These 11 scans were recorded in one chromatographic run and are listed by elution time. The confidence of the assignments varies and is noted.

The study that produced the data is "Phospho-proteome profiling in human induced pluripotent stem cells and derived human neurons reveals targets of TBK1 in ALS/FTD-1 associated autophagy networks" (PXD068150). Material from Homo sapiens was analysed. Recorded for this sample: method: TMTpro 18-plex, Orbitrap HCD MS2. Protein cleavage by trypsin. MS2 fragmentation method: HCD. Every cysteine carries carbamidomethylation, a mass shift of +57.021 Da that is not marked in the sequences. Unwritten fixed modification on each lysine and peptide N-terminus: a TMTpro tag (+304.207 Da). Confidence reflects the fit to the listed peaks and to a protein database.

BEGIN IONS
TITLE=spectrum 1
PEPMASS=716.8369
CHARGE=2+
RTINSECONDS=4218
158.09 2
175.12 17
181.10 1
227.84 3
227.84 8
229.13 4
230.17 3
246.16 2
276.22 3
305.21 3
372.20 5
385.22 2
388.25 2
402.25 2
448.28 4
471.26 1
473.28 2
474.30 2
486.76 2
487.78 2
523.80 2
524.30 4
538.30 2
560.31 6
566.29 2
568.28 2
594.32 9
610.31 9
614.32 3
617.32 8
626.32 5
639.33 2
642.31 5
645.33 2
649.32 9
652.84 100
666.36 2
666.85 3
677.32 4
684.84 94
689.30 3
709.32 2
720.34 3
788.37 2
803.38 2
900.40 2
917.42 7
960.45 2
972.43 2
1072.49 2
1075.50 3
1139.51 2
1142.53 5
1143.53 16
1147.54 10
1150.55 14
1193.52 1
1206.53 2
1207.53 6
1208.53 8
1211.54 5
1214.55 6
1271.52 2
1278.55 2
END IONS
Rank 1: M(ox)NM(ox)CSAGVAR
Est. probability: 90%
Error: -0.1 ppm; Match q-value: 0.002; Order taken from the database: M1-N2, G7-V8
Peak assignments:
- y1, 175.12
- y2, 246.16
- y4, 402.25
- y5, 473.28
- y6, 560.31
- y7, 720.34
- b2, 566.29
- y1-NH3, 158.09
- y2-NH3, 229.13
- y4-NH3, 385.22
- y8-CH4SO, 803.38
- y9-CH4SO, 917.42
- a2, 538.30
- prec-CH4SO++, 684.84
- tag ion, 305.21

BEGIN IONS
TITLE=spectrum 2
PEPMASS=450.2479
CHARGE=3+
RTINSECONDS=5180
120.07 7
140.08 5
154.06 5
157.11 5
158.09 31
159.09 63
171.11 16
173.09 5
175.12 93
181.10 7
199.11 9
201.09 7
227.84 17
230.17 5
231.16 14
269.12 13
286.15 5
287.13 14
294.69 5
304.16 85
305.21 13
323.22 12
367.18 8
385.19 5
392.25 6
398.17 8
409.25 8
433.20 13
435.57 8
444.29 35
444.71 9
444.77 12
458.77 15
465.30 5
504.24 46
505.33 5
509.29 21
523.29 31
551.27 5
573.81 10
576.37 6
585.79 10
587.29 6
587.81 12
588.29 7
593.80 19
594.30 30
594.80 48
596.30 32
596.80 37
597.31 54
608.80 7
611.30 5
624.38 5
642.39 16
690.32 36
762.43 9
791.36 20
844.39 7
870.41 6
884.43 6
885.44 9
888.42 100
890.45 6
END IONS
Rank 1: RPTWAEER
Est. probability: 99%
Error: -0.1 ppm; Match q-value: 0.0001; Order taken from the database: none
Peak assignments:
- y1, 175.12
- y2, 304.16
- y3, 433.20
- y4, 504.24
- y5, 690.32
- y6, 791.36
- y7, 888.42
- y7++, 444.71
- b1++, 231.16
- b5++, 458.77
- b6++, 523.29
- b7++, 587.81
- y1-H2O, 157.11
- y1-NH3, 158.09
- y2-H2O, 286.15
- y2-NH3, 287.13
- y7-H2O, 870.41
- b3-NH3, 642.39
- internal PT-CO, 171.11
- internal AE-CO, 173.09
- internal PT-H2O, 181.10
- internal PT, 199.11
- internal AE, 201.09
- internal PTW-H2O, 367.18
- internal PTW, 385.19
- immonium W, 159.09
- tag ion, 305.21

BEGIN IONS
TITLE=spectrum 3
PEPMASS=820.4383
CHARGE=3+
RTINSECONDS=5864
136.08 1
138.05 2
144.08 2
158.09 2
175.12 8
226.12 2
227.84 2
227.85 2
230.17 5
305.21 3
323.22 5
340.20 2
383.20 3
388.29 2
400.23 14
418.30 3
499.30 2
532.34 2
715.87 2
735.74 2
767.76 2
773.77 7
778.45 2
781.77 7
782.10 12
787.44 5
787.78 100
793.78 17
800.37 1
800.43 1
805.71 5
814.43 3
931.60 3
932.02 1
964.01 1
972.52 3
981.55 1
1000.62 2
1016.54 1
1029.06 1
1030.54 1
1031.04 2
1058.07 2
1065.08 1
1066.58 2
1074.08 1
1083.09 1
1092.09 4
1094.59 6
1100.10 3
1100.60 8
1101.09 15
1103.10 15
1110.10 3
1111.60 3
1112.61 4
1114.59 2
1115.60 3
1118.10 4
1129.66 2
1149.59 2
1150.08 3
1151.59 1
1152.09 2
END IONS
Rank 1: LNQANSSGRES(ph)KVPGAR
Est. probability: 85%
Alternatives: LNQANS(ph)SGRESKVPGAR [5%]; LNQANSS(ph)GRESKVPGAR [5%]
Localization is not certain.
Error: -0.3 ppm; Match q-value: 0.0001; Order taken from the database: Q3-S11, P14-A16
Peak assignments (best match):
- y1, 175.12
- y4, 400.23
- y5, 499.30
- y6, 931.60
- b1, 418.30
- b2, 532.34
- b13++, 1030.54
- y1-NH3, 158.09
- y4-NH3, 383.20
- y7-H3PO4, 1000.62
- y8-H3PO4, 1129.66
- y16-H3PO4++, 972.52
- b11-H3PO4++, 715.87
- b12-H3PO4++, 932.02
- b13-H3PO4++, 981.55
- prec-H3PO4+++, 787.78
- prec-H2O+++, 814.43
- internal PGA, 226.12
- tag ion, 305.21
- b13++ isotope, 1031.04

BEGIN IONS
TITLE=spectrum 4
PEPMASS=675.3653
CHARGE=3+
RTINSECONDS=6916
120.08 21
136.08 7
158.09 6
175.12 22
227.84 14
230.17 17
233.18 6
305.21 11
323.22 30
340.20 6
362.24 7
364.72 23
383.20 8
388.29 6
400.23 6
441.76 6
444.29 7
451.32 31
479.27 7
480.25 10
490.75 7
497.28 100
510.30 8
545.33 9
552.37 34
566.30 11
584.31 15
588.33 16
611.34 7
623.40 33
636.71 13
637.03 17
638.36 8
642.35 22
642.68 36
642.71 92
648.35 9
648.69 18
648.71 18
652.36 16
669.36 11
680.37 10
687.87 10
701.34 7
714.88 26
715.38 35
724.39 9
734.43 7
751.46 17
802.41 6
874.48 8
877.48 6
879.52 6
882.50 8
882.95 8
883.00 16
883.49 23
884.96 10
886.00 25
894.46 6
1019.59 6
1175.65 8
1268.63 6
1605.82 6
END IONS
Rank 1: RTPS(ph)ATFQQATK
Est. probability: 95%
Error: -0.4 ppm; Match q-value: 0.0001; Order taken from the database: R1-F7
Peak assignments:
- y1, 451.32
- y2, 552.37
- y3, 623.40
- y4, 751.46
- y5, 879.52
- b9++, 701.34
- y4-NH3, 734.43
- b2-NH3, 545.33
- b4-H3PO4++, 364.72
- b6-H2O++, 490.75
- b8-H3PO4, 1175.65
- b8-H3PO4++, 588.33
- b9-H3PO4++, 652.36
- b10-H3PO4++, 687.87
- prec-H3PO4+++, 642.71
- prec-H2O+++, 669.36
- immonium F, 120.08
- tag ion, 305.21

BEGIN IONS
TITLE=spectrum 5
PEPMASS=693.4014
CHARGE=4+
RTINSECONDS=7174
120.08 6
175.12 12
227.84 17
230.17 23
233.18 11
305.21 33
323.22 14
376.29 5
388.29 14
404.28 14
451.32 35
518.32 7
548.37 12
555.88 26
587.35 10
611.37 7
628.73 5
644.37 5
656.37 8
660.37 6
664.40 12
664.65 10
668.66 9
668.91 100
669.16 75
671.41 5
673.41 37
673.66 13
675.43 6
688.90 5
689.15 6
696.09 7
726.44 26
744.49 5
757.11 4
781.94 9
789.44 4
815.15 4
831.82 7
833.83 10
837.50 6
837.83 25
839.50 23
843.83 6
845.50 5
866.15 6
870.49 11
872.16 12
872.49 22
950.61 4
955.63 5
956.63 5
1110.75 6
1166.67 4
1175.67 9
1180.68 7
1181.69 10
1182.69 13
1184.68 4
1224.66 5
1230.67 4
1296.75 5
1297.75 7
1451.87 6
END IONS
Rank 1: VNS(ph)TTKPEDGGLKK
Est. probability: 80%
Alternatives: VNST(ph)TKPEDGGLKK [10%]; VNSTT(ph)KPEDGGLKK [5%]
Localization is not certain.
Peak assignments (best match):
- y1, 451.32
- y5, 1110.75
- y5++, 555.88
- y8, 1451.87
- y8++, 726.44
- y9+++, 628.73
- y11+++, 696.09
- b1, 404.28
- b2, 518.32
- b6++, 660.37
- b3-H3PO4, 587.35
- b5-H3PO4, 789.44
- b6-H3PO4++, 611.37
- b9-H3PO4++, 781.94
- a1, 376.29
- prec-H3PO4++++, 668.91
- prec-H2O++++, 688.90
- prec-NH3++++, 689.15
- tag ion, 305.21
- prec-H3PO4++++ isotope, 669.16

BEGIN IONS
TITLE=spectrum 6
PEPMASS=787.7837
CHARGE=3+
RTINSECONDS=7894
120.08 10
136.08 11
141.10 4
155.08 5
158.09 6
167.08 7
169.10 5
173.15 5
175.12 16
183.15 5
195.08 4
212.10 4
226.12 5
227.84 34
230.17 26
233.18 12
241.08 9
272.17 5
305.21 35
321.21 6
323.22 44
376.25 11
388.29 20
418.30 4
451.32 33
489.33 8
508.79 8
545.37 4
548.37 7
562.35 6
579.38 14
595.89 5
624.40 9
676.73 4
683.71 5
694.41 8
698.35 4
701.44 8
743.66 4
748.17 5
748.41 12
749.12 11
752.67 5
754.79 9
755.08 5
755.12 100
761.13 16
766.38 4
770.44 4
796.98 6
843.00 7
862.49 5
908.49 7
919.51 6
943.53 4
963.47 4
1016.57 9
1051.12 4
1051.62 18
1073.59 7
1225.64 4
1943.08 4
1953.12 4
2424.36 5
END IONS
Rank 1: ALKVS(ph)TGPGPADQK
Est. probability: 90%
Alternatives: ALKVST(ph)GPGPADQK [5%]
Localization is not certain.
Error: +0.3 ppm; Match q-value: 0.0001; Order taken from the database: K3-T6, P10-A11
Peak assignments (best match):
- y1, 451.32
- y2, 579.38
- y3, 694.41
- y5, 862.49
- y6, 919.51
- y7, 1016.57
- y7++, 508.79
- y8, 1073.59
- b1, 376.25
- b2, 489.33
- y2-NH3, 562.35
- y4-NH3, 748.41
- b5-H3PO4++, 545.37
- b6-H3PO4++, 595.89
- b7-H3PO4++, 624.40
- b9-H3PO4++, 701.44
- b12-H3PO4++, 843.00
- prec-H3PO4+++, 755.12
- internal GPG, 212.10
- internal GPA, 226.12
- tag ion, 305.21

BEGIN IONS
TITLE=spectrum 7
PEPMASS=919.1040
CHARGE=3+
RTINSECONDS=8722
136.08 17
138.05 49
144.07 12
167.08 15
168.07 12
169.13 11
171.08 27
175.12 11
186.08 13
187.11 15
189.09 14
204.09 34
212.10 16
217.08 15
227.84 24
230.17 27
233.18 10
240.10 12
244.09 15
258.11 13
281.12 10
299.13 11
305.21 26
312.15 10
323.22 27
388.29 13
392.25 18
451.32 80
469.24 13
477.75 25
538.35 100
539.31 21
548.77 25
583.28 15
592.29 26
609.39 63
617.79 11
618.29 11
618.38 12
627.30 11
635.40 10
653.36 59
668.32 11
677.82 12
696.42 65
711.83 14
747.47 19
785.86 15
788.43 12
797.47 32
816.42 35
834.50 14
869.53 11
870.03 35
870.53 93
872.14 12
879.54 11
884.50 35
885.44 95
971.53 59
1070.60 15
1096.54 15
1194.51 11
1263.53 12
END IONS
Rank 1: SFNYS(ph)PNSSTSEVSSTSASK
Est. probability: 99%
Error: +0.7 ppm; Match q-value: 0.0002; Order taken from the database: S5-N7, S8-E12
Peak assignments:
- y1, 451.32
- y2, 538.35
- y3, 609.39
- y4, 696.42
- y5, 797.47
- y6, 884.50
- y7, 971.53
- y8, 1070.60
- b1, 392.25
- b2, 539.31
- b3, 653.36
- b4, 816.42
- b7, 1194.51
- y7-NH3++, 477.75
- b5-H3PO4, 885.44
- b7-H3PO4, 1096.54
- b8-H2O, 1263.53
- a4, 788.43
- internal ST-H2O, 171.08
- internal VS, 187.11
- internal ST, 189.09
- internal PN, 212.10
- internal SE, 217.08
- internal PNS-H2O, 281.12
- internal PNS, 299.13
- immonium Y, 136.08
- tag ion, 305.21

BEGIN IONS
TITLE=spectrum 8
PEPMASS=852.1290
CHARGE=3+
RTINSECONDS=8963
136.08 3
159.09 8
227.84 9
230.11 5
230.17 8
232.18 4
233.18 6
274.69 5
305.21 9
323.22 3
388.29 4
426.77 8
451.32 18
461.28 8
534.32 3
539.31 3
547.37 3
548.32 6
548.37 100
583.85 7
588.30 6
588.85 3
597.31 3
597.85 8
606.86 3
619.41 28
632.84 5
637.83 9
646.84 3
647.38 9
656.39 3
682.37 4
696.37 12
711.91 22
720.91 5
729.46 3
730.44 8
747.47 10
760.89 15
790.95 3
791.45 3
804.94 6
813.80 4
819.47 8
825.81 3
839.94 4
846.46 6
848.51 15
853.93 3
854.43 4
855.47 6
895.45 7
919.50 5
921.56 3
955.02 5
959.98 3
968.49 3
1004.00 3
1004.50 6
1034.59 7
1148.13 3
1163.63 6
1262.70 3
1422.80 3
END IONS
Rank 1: KDS(ph)SSVVEWTQAPK
Est. probability: 95%
Error: -0.4 ppm; Order taken from the database: K1-D2, S3-S5
Peak assignments:
- y1, 451.32
- y2, 548.37
- y2++, 274.69
- y3, 619.41
- y4, 747.47
- y5, 848.51
- y6, 1034.59
- y7, 1163.63
- y8, 1262.70
- b2++, 426.77
- b5++, 597.31
- b6++, 646.84
- b7++, 696.37
- b8++, 760.89
- b9++, 853.93
- b11++, 968.49
- b12++, 1004.00
- y4-H2O, 729.46
- y4-NH3, 730.44
- b3-H3PO4, 921.56
- b3-H3PO4++, 461.28
- b5-H3PO4++, 548.32
- b5-H2O++, 588.30
- b6-H3PO4++, 597.85
- b6-H2O++, 637.83
- b7-H3PO4++, 647.38
- b8-H3PO4, 1422.80
- b8-H3PO4++, 711.91
- b9-H3PO4++, 804.94
- b10-H3PO4++, 855.47
- b10-H2O++, 895.45
- b11-H3PO4++, 919.50
- b11-NH3++, 959.98
- b12-H3PO4++, 955.02
- prec-H3PO4+++, 819.47
- internal TQ, 230.11
- immonium W, 159.09
- tag ion, 305.21
- b9++ isotope, 854.43
- b12++ isotope, 1004.50

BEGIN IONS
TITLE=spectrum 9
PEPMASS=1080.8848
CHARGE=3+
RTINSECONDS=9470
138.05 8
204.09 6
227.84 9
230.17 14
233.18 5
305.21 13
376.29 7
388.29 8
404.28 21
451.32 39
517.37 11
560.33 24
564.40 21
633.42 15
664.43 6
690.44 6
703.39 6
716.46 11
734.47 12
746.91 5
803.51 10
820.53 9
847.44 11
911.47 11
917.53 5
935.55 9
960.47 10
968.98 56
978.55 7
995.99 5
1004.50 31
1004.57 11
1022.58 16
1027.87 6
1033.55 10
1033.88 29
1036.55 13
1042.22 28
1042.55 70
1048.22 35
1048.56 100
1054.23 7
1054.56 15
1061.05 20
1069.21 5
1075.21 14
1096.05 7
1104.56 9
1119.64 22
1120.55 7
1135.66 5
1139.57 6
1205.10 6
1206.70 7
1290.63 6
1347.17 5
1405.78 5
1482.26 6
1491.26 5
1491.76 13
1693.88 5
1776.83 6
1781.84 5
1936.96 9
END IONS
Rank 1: VLFRPSDTANSSNQDALSSNTS(ph)LK
Est. probability: 95%
Error: +0.2 ppm; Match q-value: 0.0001; Order taken from the database: P5-D7, T8-N10, S12-N13, S19-N20, T21-S22
Peak assignments:
- y1, 451.32
- y2, 564.40
- y7, 1120.55
- b1, 404.28
- b2, 517.37
- b3, 664.43
- b4, 820.53
- b7, 1119.64
- b7++, 560.33
- b10, 1405.78
- b10++, 703.39
- b11++, 746.91
- b13, 1693.88
- b13++, 847.44
- b14++, 911.47
- b15, 1936.96
- b15++, 968.98
- b16++, 1004.50
- b17++, 1061.05
- b18++, 1104.56
- b20++, 1205.10
- y3-H3PO4, 633.42
- y4-H3PO4, 734.47
- y6-H3PO4, 935.55
- y7-H3PO4, 1022.58
- y8-H3PO4, 1135.66
- y9-H3PO4, 1206.70
- b4-NH3, 803.51
- b15-NH3++, 960.47
- b16-NH3++, 995.99
- b18-NH3++, 1096.05
- a1, 376.29
- prec-H3PO4+++, 1048.22
- prec-NH3+++, 1075.21
- tag ion, 305.21
- prec-H3PO4+++ isotope, 1048.56

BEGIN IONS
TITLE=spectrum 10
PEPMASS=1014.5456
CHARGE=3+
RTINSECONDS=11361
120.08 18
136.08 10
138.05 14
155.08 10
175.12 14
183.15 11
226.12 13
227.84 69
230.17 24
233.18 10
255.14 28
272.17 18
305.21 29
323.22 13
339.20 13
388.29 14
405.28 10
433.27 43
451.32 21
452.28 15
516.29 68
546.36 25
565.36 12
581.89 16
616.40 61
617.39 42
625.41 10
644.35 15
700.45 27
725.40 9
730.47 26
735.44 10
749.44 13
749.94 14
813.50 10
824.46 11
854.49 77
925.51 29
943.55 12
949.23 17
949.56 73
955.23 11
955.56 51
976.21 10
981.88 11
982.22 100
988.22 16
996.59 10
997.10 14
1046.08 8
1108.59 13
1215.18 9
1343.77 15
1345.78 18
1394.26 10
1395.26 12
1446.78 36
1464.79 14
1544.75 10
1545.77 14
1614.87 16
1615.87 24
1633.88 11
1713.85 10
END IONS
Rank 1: QIAIKS(ph)PAPGALGQS(ph)PLQPFPR
Est. probability: 99%
Error: -0.4 ppm; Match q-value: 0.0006; Order taken from the database: S6-A8, P9-S15, P16-L17, P19-F20
Peak assignments:
- y1, 175.12
- y2, 272.17
- y4, 516.29
- y5, 644.35
- y7, 854.49
- y14, 1544.75
- b1, 433.27
- b2, 546.36
- b3, 617.39
- b4, 730.47
- b5++, 581.89
- b8++, 749.44
- y2-NH3, 255.14
- y10-H3PO4, 1108.59
- y14-H3PO4, 1446.78
- y16-H3PO4, 1614.87
- b6-H3PO4++, 616.40
- b8-H3PO4++, 700.45
- a1, 405.28
- prec-H3PO4+++, 981.88
- internal PG, 155.08
- internal QP, 226.12
- internal PLQ, 339.20
- immonium F, 120.08
- tag ion, 305.21
- b8++ isotope, 749.94
- y14 isotope, 1545.77
- y16-H3PO4 isotope, 1615.87

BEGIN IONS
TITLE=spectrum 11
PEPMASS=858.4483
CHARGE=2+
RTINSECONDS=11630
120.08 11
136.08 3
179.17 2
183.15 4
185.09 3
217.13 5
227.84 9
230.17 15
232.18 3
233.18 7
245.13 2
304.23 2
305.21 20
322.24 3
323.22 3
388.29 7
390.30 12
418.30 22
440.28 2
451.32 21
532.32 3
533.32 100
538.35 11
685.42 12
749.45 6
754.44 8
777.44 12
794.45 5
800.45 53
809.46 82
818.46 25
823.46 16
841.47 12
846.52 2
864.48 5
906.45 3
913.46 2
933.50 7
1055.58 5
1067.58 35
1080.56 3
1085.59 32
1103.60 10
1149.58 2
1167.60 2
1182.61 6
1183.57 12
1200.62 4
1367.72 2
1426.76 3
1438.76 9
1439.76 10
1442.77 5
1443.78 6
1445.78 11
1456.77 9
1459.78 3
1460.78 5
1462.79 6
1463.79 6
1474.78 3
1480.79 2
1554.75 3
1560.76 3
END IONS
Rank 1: LDPFSS(ph)FSK
Est. probability: 99%
Error: -0.5 ppm; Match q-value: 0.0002; Order taken from the database: P3-F4
Peak assignments:
- y1, 451.32
- y2, 538.35
- y3, 685.42
- y7, 1183.57
- b1, 418.30
- b2, 533.32
- b4, 777.44
- b5, 864.48
- y4-H3PO4, 754.44
- y5-H3PO4, 841.47
- y7-H3PO4, 1085.59
- y8-H3PO4, 1200.62
- b6-H3PO4, 933.50
- b7-H3PO4, 1080.56
- b8-H3PO4, 1167.60
- a1, 390.30
- a4, 749.45
- prec-H3PO4++, 809.46
- internal PF-CO, 217.13
- internal PF, 245.13
- immonium F, 120.08
- tag ion, 305.21